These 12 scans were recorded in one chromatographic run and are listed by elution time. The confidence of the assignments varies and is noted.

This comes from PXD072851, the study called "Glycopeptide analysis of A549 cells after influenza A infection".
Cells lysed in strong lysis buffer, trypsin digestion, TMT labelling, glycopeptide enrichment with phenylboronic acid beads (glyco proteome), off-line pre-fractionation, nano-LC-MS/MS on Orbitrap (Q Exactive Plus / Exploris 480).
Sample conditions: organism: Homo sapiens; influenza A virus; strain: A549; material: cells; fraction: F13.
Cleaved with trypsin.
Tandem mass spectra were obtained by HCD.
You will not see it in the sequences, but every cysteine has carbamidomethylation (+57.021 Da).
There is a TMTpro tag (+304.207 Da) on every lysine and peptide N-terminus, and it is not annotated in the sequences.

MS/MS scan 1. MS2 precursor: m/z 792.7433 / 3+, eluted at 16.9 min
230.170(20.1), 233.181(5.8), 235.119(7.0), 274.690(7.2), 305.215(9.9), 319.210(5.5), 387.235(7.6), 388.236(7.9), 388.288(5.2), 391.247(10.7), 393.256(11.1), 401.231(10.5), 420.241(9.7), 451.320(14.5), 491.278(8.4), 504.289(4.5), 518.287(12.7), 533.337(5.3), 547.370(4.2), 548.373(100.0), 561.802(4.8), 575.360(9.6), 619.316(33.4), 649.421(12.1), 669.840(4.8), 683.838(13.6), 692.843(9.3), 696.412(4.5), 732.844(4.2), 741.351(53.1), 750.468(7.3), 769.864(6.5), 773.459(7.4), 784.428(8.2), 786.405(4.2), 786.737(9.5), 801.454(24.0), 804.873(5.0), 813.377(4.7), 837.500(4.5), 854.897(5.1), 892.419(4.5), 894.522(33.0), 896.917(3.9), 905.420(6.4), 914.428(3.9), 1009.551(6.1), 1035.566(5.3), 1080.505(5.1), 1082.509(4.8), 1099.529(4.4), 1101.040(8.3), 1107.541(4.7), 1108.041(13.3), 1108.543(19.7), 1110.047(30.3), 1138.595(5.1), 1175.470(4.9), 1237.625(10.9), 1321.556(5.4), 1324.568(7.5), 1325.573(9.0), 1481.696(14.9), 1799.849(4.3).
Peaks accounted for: 235.119 int. PH | 274.690 y2^2 | 305.215 tag ion | 401.231 b4^2 | 451.320 y1 | 518.287 b6^2 | 547.370 a2 | 548.373 y2 | 561.802 b7^2 | 575.360 b2 | 619.316 b8^2 | 649.421 y3 | 683.838 b9^2 | 732.844 b10-NH3^2 | 741.351 b10^2 | 750.468 y4 | 769.864 b11^2 | 773.459 a4 | 784.428 b4-NH3 | 786.405 precursor-H2O^3 | 786.737 precursor-NH3^3 | 801.454 b4 | 813.377 b12^2 | 837.500 y5 | 854.897 b13-H2O^2 | 892.419 y14-NH3^2 | 894.522 y6 | 905.420 b14-H2O^2 | 914.428 b14^2 | 1009.551 y7 | 1035.566 b6 | 1138.595 y8 | 1237.625 b8 | 1481.696 b10
Leading candidate: NRPEPHSDEN(+0.98)GSTTPK picked at isotope +1 - high

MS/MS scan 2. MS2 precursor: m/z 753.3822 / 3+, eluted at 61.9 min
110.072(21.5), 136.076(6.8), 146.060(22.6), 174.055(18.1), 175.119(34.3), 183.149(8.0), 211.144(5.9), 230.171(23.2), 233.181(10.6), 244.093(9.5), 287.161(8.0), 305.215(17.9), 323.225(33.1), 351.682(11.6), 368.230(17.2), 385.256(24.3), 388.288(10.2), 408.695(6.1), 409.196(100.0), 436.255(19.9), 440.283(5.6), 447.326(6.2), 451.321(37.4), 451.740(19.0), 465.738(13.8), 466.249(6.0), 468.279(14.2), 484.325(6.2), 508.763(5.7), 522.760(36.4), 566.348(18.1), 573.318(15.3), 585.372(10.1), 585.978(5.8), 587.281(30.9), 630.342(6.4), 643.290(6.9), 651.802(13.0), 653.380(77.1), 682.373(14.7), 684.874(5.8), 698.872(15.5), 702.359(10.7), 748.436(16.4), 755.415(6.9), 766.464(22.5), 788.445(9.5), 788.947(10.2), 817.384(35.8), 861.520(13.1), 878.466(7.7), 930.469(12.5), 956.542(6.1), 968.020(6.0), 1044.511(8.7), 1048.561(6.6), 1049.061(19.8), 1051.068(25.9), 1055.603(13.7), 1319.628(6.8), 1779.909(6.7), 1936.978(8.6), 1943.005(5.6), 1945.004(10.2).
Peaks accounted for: 110.072 H immonium | 244.093 int. NE | 287.161 b2^2 | 305.215 tag ion | 351.682 b3^2 | 409.196 b4^2 | 436.255 b1 | 451.321 y1 | 465.738 b5^2 | 522.760 b6^2 | 566.348 y2 | 573.318 b2 | 587.281 b7^2 | 643.290 b8-NH3^2 | 651.802 b8^2 | 653.380 y3 | 702.359 b3 | 766.464 y4 | 817.384 b4 | 930.469 b5 | 956.542 y5 | 1044.511 b6
Leading candidate: MHEDINEEW(+3.99)ISDK - high

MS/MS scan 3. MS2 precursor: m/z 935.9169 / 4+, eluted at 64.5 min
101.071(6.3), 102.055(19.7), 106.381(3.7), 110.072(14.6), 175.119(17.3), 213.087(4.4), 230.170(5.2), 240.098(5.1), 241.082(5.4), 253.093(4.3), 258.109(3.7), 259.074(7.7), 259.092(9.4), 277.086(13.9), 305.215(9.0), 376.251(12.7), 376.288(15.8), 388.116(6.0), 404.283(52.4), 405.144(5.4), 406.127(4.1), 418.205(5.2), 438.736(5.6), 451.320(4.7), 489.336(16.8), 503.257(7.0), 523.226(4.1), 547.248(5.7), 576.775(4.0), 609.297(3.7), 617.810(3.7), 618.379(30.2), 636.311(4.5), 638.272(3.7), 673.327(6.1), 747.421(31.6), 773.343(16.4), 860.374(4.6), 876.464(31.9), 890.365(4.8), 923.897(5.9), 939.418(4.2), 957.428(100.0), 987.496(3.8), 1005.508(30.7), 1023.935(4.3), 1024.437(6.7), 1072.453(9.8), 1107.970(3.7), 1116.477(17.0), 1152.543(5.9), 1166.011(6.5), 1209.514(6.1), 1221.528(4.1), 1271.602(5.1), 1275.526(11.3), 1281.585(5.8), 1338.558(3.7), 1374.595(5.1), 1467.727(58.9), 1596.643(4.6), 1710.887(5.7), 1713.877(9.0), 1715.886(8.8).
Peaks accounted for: 101.071 Q immonium | 102.055 E immonium | 110.072 H immonium | 175.119 y1 | 213.087 int. DP | 240.098 int. EQ-H2O | 241.082 int. EE-H2O | 253.093 int. HD | 258.109 int. EQ | 259.074 int. EM(+15.99)-H2O | 259.092 int. EE | 277.086 int. EM(+15.99) | 305.215 tag ion | 376.251 b1 | 388.116 int. EEM(+15.99)-H2O | 405.144 int. M(+15.99)EQ | 406.127 int. EEM(+15.99) | 418.205 y3 | 489.336 b2 | 547.248 y4 | 618.379 b3 | 747.421 b4 | 773.343 y6 | 860.374 y7 | 876.464 b5 | 923.897 y15^2 | 939.418 y8-H2O | 957.428 y8 | 987.496 b6-H2O | 1005.508 b6 | 1023.935 y17^2 | 1024.437 y17^2+i | 1072.453 y9 | 1107.970 y19-NH3^2 | 1116.477 y19^2 | 1152.543 b7 | 1166.011 y20^2 | 1209.514 y10 | 1221.528 y21-NH3^2 | 1281.585 b8 | 1338.558 y11 | 1596.643 y13
Leading candidate: ALEEEEM(+15.99)EQVGQAEHLEEEHDPSPEEQDR picked at isotope +1 - high; or ALEEEEM(+15.99)EQ(+0.98)VGQAEHLEEEHDPSPEEQDR - very low
Deamidation and a 13C precursor both add about 1 Da.

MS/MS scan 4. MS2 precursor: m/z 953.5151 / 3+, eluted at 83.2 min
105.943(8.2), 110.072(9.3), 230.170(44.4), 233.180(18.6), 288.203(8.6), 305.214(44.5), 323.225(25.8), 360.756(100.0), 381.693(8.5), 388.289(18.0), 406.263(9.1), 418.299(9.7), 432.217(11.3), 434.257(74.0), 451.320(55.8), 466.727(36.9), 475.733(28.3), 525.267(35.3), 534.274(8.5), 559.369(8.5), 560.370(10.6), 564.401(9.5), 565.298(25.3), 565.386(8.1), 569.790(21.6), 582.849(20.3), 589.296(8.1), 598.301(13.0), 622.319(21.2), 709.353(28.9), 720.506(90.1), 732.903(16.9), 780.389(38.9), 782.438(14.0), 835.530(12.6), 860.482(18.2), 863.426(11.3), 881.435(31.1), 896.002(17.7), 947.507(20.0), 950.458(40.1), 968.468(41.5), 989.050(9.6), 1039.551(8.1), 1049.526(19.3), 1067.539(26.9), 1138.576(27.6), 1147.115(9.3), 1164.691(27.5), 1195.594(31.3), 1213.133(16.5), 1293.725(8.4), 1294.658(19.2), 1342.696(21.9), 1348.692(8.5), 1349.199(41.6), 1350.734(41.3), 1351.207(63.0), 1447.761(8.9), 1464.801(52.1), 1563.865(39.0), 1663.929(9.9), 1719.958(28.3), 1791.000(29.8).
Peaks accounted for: 305.214 tag ion | 360.756 y3^2 | 406.263 a1 | 434.257 b1 | 451.320 y1 | 565.298 b2 | 582.849 y7^2 | 622.319 b3 | 709.353 b4 | 720.506 y3 | 732.903 y10^2 | 780.389 b5 | 782.438 y11^2 | 835.530 y4 | 860.482 y13^2 | 863.426 b6-H2O | 881.435 b6 | 896.002 y14^2 | 947.507 precursor-NH3^3 | 950.458 b7-H2O | 968.468 b7 | 989.050 y16^2 | 1049.526 b8-H2O | 1067.539 b8 | 1138.576 b9 | 1147.115 y20^2 | 1164.691 y7 | 1195.594 b10 | 1293.725 y8 | 1294.658 b11 | 1447.761 y10-NH3 | 1464.801 y10 | 1563.865 y11 | 1719.958 y13 | 1791.000 y14
Leading candidate: EMGSATSVAGVVNGESLEDIRK picked at isotope +1 - very high

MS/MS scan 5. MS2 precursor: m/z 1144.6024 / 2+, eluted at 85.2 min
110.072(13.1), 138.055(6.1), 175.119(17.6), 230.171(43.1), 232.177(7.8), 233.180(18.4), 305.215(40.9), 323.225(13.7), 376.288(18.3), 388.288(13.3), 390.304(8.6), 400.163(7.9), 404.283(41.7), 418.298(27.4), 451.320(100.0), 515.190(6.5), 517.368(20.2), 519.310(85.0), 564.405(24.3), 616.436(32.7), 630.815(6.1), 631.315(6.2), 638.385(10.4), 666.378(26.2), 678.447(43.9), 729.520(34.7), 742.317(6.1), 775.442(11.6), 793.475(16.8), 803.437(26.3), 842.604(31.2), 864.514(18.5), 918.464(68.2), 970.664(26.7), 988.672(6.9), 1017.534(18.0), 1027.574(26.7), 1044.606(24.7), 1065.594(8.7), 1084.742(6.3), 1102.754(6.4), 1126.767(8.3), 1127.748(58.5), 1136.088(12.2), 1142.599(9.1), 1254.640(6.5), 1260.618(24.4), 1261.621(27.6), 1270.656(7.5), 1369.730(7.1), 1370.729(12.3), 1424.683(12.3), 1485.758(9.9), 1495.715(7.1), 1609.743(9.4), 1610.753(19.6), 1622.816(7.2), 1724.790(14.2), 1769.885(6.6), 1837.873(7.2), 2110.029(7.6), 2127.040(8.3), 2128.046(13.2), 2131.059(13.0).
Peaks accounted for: 110.072 H immonium | 305.215 tag ion | 376.288 a1 | 400.163 int. DFH | 404.283 b1 | 451.320 y1 | 515.190 int. DFHD | 519.310 b2 | 564.405 y2 | 630.815 b8^2 | 631.315 b8^2+i | 638.385 a3 | 666.378 b3 | 678.447 y3 | 775.442 a4 | 793.475 y4 | 803.437 b4 | 864.514 y5 | 918.464 b5 | 1017.534 b6 | 1027.574 y6 | 1142.599 y7 | 1260.618 b8 | 1261.621 b8+i | 1270.656 y8 | 1369.730 y9 | 1370.729 y9+i | 1609.743 b11 | 1610.753 b11+i
Leading candidate: VDFHDVQDYADNIK picked at isotope +1 - very high

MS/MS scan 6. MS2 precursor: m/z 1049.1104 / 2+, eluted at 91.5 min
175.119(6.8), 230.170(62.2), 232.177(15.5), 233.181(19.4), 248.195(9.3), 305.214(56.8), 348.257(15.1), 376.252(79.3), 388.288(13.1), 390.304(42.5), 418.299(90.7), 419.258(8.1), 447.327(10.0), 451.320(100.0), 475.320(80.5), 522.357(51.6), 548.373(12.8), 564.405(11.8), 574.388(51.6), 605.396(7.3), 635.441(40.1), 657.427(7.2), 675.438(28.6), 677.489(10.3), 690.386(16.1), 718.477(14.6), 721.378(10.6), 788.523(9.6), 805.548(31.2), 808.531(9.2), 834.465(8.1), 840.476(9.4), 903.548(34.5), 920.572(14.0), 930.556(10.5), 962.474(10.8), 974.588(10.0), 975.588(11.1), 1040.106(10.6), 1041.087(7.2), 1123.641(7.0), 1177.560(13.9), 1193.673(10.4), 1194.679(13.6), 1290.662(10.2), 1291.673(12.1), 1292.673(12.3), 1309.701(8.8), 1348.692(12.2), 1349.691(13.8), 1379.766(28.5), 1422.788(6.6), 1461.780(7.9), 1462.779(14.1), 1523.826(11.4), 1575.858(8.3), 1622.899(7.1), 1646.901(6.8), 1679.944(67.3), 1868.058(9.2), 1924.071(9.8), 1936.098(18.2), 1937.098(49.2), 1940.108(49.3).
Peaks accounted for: 305.214 tag ion | 348.257 a1 | 376.252 b1 | 447.327 a2 | 451.320 y1 | 475.320 b2 | 522.357 y2 | 574.388 b3 | 635.441 y3 | 657.427 b4-H2O | 675.438 b4 | 788.523 b5 | 805.548 y5 | 903.548 b6 | 920.572 y6 | 974.588 b7 | 975.588 b7+i | 1193.673 y9 | 1194.679 y9+i | 1291.673 b10 | 1292.673 b10+i | 1348.692 b11 | 1349.691 b11+i | 1461.780 b12 | 1462.779 b12+i
Leading candidate: AVVTLDASDDGILAK picked at isotope +1 - very high

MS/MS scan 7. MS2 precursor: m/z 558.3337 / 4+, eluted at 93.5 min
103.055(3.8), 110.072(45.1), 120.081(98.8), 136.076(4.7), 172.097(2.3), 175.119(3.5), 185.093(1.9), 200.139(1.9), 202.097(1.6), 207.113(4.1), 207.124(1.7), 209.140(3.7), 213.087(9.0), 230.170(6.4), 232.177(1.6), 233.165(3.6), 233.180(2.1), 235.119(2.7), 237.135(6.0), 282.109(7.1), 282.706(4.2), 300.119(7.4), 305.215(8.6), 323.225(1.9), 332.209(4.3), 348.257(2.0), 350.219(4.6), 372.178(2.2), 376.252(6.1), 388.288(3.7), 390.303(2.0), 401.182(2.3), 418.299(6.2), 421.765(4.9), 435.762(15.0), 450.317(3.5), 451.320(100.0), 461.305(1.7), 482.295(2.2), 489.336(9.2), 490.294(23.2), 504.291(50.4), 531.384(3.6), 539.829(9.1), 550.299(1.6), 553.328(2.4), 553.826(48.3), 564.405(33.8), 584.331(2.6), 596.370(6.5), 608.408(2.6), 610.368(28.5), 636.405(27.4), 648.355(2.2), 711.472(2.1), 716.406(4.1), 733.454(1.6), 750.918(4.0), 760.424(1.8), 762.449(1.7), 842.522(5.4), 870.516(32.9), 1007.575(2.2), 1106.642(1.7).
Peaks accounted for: 110.072 H immonium | 120.081 F immonium | 185.093 int. PD-CO | 207.124 int. PH-CO | 209.140 int. HV-CO | 213.087 int. PD | 235.119 int. PH | 237.135 int. HV | 282.109 int. PDS-H2O | 282.706 y2^2 | 300.119 int. PDS | 305.215 tag ion | 348.257 a1 | 350.219 int. HVI | 372.178 int. PHH | 376.252 b1 | 435.762 b5^2 | 451.320 y1 | 489.336 b2 | 504.291 b6^2 | 553.328 y7-H2O^2 | 553.826 b7^2 | 564.405 y2 | 584.331 int. PHHVI | 608.408 a3 | 610.368 b8^2 | 636.405 b3 | 711.472 y3 | 716.406 b10^2 | 733.454 b4 | 750.918 b11-H2O^2 | 842.522 a5 | 870.516 b5 | 1007.575 b6 | 1106.642 b7
Leading candidate: ALFPHHVIPDSFLK picked at isotope +1 - very high

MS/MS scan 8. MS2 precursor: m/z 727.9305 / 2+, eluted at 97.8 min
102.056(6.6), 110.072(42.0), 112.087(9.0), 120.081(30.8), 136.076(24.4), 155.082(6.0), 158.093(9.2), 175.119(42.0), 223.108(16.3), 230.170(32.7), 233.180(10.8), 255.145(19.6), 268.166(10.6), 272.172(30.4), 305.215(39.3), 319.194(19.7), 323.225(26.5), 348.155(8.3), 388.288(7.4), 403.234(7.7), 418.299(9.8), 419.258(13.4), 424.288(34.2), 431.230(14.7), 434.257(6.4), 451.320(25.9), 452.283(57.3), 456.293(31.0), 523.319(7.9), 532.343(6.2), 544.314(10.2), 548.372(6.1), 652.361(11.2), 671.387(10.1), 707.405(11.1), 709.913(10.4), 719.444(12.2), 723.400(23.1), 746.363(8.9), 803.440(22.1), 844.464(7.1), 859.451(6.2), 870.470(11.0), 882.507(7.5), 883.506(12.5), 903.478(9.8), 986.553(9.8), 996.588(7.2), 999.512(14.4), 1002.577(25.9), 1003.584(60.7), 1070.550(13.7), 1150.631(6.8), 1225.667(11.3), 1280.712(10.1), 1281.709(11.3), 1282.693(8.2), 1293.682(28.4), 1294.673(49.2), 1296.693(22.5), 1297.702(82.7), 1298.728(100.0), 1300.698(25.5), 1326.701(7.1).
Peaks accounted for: 112.087 R-NH3 immonium | 120.081 F immonium | 136.076 Y immonium | 158.093 y1-NH3 | 175.119 y1 | 305.215 tag ion | 424.288 a1 | 452.283 b1 | 719.444 b4 | 882.507 b5 | 883.506 b5+i | 1002.577 y9 | 1003.584 y9+i
Leading candidate: FPGLYIVGQR picked at isotope +1 - moderate

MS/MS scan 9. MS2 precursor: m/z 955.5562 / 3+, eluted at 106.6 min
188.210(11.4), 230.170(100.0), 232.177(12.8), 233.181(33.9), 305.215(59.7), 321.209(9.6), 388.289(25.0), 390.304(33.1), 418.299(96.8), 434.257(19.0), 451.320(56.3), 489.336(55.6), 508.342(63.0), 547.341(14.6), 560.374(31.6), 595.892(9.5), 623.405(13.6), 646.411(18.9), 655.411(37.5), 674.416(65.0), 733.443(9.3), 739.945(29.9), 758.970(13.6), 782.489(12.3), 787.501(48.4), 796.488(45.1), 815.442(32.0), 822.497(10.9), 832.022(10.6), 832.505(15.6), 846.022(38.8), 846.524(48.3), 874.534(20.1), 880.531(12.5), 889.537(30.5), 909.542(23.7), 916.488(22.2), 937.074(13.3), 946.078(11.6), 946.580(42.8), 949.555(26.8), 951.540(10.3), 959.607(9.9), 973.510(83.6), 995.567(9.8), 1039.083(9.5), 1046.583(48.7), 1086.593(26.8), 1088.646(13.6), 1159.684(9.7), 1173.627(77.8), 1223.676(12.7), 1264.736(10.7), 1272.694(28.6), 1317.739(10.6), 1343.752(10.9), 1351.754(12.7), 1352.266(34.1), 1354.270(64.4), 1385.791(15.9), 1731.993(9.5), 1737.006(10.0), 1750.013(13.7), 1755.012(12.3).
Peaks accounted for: 305.215 tag ion | 390.304 a1 | 418.299 b1 | 451.320 y1 | 489.336 b2 | 508.342 y2 | 560.374 b3 | 655.411 y3 | 674.416 b4 | 739.945 b9^2 | 787.501 b5 | 796.488 b10^2 | 815.442 y4 | 846.022 b11^2 | 846.524 b11^2+i | 874.534 b6 | 880.531 b12-H2O^2 | 889.537 b12^2 | 909.542 y11^2 | 916.488 y5 | 937.074 b13-H2O^2 | 946.078 b13^2 | 946.580 b13^2+i | 949.555 precursor-NH3^3 | 973.510 y6 | 995.567 y13^2 | 1039.083 y14^2 | 1046.583 b8 | 1086.593 y7 | 1173.627 y8 | 1223.676 y18^2 | 1272.694 y9 | 1385.791 y10
Leading candidate: LAANISGDKLVSLGTCFGK picked at isotope +1 - very high

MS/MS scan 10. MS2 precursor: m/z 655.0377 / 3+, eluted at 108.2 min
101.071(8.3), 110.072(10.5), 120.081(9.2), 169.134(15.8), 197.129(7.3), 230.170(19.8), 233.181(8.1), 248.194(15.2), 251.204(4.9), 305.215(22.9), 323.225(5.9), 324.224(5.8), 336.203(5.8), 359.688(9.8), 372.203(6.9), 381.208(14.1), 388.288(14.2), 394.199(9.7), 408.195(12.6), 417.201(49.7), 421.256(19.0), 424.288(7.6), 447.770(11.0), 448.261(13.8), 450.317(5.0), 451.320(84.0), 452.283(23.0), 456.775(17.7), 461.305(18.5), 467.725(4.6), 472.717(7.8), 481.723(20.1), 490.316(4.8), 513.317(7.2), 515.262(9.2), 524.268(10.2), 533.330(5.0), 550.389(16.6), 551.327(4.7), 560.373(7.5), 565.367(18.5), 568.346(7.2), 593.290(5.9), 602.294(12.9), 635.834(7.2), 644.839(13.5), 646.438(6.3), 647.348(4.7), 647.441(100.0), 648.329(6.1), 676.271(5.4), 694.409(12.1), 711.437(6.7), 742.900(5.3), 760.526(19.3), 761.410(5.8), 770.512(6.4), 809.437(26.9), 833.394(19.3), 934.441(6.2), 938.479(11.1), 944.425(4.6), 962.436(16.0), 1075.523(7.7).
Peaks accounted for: no assignments
Leading candidate: none found

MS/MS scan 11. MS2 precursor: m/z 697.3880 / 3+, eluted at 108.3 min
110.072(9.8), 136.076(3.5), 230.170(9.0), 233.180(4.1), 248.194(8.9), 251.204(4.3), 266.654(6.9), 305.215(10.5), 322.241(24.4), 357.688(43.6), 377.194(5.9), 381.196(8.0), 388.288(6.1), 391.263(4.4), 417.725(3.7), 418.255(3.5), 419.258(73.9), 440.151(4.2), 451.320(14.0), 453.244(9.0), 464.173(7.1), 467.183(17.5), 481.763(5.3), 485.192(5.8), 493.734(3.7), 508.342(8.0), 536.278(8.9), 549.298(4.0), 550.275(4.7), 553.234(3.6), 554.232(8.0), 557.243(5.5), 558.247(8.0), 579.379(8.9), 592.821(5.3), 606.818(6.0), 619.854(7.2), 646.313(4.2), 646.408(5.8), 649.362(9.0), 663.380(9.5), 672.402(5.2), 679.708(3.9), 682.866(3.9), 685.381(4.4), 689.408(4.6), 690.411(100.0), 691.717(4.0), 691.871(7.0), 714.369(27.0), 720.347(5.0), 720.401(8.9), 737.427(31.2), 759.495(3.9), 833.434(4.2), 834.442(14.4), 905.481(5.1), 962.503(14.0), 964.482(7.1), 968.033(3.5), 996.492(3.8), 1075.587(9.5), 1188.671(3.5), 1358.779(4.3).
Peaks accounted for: 305.215 tag ion | 357.688 y4-H2O^2 | 391.263 a1 | 419.258 b1 | 451.320 y1 | 508.342 y2 | 579.379 y3 | 619.854 y10-H2O^2 | 663.380 b3 | 691.717 precursor-NH3^3 | 714.369 y4-H2O | 720.401 b4 | 834.442 b5 | 905.481 b6 | 962.503 b7 | 1075.587 b8 | 1188.671 b9 | 1358.779 b11
Leading candidate: NPFGNAGLLLGEAGK with an aluminium ion in place of three protons (+23.958 Da) (unlocalised) - high

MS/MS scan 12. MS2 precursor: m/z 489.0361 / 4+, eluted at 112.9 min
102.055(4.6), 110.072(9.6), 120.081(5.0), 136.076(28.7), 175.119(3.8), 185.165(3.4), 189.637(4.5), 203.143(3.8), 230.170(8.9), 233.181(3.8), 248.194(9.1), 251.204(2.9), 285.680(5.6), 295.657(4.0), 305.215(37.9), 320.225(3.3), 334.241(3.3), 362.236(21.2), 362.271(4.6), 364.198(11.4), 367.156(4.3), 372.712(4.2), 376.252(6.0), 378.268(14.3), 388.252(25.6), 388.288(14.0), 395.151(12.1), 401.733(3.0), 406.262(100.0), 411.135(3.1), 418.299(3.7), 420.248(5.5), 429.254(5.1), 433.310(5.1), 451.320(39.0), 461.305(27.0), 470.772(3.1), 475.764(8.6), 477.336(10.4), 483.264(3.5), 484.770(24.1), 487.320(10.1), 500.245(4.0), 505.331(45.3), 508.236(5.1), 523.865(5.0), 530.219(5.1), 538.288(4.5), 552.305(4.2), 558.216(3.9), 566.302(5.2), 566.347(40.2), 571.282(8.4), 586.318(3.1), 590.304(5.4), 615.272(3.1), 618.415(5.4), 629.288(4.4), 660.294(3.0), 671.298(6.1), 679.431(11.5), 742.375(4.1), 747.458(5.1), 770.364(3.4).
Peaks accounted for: 102.055 E immonium | 136.076 Y immonium | 295.657 y2^2 | 305.215 tag ion | 378.268 a1 | 401.733 y4^2 | 406.262 b1 | 433.310 y1-H2O | 451.320 y1 | 477.336 a2 | 483.264 y5^2 | 487.320 b2-H2O | 505.331 b2 | 538.288 y6-H2O^2 | 590.304 y2 | 618.415 b3 | 747.458 b4
Leading candidate: TVLELQYVLDK and an aluminium ion in place of three protons (+23.958 Da), position not fixed by the fragments - high